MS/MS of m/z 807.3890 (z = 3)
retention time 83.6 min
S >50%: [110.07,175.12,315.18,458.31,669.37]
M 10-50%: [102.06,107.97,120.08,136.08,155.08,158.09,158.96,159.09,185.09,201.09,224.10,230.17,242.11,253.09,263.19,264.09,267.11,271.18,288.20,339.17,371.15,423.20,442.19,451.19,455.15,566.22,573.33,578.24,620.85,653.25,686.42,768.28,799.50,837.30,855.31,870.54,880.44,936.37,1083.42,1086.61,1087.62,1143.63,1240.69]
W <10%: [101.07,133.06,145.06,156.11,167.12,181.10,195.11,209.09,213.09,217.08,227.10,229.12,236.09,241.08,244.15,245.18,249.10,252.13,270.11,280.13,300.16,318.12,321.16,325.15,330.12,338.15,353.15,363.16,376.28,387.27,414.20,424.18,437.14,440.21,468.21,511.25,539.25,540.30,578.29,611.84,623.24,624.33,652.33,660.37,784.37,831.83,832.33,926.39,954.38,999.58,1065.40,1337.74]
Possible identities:
1. (+42.01)-AAEHDSDSVEPPGSEALLDAVLR - near certain, 99%
Formula: C102H162N28O40
Intensity explained: 75%
Cleavages seen: 20 of 22
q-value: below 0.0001
Protein match: 40S small subunit processome assembly factor 1 (Fsaf1, Q8CIL4)
Location: 2-24
Species: Mus musculus
Neutral mass: 2419.145 Da
Assigned peaks: {"Imm-E": 102.06, "Imm-H": 110.07, "internal GS": 145.06, "internal PG": 155.08, "y1-NH3": 158.09, "internal PP-CO": 167.12, "y1": 175.12, "b2": 185.09, "internal PP": 195.11, "internal AE": 201.09, "internal EP-H2O": 209.09, "internal SE": 217.08, "internal PGS-H2O": 224.10, "internal EP": 227.10, "internal VE": 229.12, "internal PGS": 242.11, "internal EH-H2O": 249.10, "internal PPG": 252.13, "internal HD": 253.09, "internal EH": 267.11, "y2-NH3": 271.18, "y2": 288.20, "internal LDA": 300.16, "b6-H2O++": 318.12, "internal AEH": 338.15, "internal PPGS": 339.17, "internal PGSE": 371.15, "y3": 387.27, "a4": 423.20, "internal PGSEA": 442.19, "b4": 451.19, "internal HDSD": 455.15, "y4": 458.31, "internal PPGSE": 468.21, "internal PPGSEA": 539.25, "b5": 566.22, "y5": 573.33, "y12-H2O++": 611.84, "y12++": 620.85, "b6": 653.25, "y13-H2O++": 660.37, "y13++": 669.37, "y6": 686.42, "b7": 768.28, "y7": 799.50, "b8-H2O": 837.30, "b8": 855.31, "y8": 870.54, "a9": 926.39, "b9-H2O": 936.37, "b9": 954.38, "y9": 999.58, "b10-H2O": 1065.40, "b10": 1083.42, "y10": 1086.61, "y10 13C": 1087.62, "y11": 1143.63, "y12": 1240.69, "y13": 1337.74}

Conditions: Sample from Mus musculus. The sample: material: CD4+ T cell blasts; extract: streptavidin affinity purification; mixed: p110δ-AviTag vs control pull-down, unstimulated vs TCR-stimulated. The protease used was trypsin. Precursors were fragmented using HCD; instrument: Q Exactive Plus.